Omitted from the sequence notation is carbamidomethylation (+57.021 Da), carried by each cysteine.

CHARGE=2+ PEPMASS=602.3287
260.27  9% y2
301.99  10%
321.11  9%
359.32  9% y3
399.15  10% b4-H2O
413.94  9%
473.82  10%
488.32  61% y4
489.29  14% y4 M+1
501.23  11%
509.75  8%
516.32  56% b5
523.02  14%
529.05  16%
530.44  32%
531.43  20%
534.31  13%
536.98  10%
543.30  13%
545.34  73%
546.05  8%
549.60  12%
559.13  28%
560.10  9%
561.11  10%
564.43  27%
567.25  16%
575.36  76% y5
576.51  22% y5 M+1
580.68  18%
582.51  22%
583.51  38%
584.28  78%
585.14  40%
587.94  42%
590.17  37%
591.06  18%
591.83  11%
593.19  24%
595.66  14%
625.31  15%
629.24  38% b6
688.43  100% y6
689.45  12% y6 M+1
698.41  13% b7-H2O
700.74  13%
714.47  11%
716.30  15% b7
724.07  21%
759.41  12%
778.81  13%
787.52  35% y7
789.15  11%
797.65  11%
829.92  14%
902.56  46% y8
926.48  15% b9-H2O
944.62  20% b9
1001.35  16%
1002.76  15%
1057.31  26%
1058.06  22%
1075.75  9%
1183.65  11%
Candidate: SDVDVLSEVLK
P(correct): 99%
Formula: C52H90N12O20
Backbone bonds with an ion: 7 of 10
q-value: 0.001
Order not fixed by the main ion series: S1-V3, L10-K11

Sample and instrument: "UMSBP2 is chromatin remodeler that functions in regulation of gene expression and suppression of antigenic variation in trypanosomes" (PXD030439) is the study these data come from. The biological source of the sample is Trypanosoma brucei. Sample conditions: material: cell lysate; treatment: affinity pull-down with TbUMSBP2 bait; extract: high-salt eluate, SDS-PAGE gel band, tryptic digest. Cleavage enzyme: trypsin. Mass spectrometer LTQ Orbitrap, fragmentation CID. Fragments were measured at unit resolution, so match them within 0.5 m/z.